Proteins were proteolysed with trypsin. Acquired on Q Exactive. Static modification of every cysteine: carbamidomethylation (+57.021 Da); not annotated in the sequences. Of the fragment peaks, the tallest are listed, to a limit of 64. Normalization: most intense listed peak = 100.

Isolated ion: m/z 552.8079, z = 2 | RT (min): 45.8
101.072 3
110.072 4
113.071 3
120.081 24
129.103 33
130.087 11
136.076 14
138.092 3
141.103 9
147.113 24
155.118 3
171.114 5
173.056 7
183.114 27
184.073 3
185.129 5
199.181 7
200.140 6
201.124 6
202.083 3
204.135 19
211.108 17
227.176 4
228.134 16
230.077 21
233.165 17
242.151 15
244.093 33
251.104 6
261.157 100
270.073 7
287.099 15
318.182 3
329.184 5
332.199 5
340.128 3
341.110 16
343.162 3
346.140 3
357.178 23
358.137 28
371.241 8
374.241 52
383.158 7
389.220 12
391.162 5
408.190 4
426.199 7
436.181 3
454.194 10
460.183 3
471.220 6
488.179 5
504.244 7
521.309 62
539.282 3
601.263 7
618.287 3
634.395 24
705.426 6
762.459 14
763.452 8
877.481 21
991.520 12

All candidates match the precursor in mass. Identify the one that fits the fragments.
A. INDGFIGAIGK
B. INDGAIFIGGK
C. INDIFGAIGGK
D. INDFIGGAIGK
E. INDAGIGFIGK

Option B. Count the b and y ions that match: 8 for A, 13 for B, 9 for C, 7 for D and 11 for E.

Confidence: 0.99
Peak labels: 120.081 -> imm. F; 129.103 -> y(1)-H2O; 130.087 -> y(1)-NH3; 147.113 -> y(1); 171.114 -> int IG; 173.056 -> int DG; 185.129 -> int AI; 200.140 -> a(2); 202.083 -> int ND-CO; 204.135 -> y(2); 211.108 -> b(2)-NH3; 228.134 -> b(2); 230.077 -> int ND; 242.151 -> int GAI; 244.093 -> int DGA; 261.157 -> y(3); 287.099 -> int NDG; 318.182 -> int FIG; 332.199 -> int AIF; 343.162 -> b(3); 357.178 -> int DGAI; 358.137 -> int NDGA; 374.241 -> y(4); 383.158 -> b(4)-NH3; 389.220 -> int GAIF; 454.194 -> b(5)-NH3; 471.220 -> b(5); 521.309 -> y(5); 634.395 -> y(6); 705.426 -> y(7); 762.459 -> y(8); 877.481 -> y(9); 991.520 -> y(10)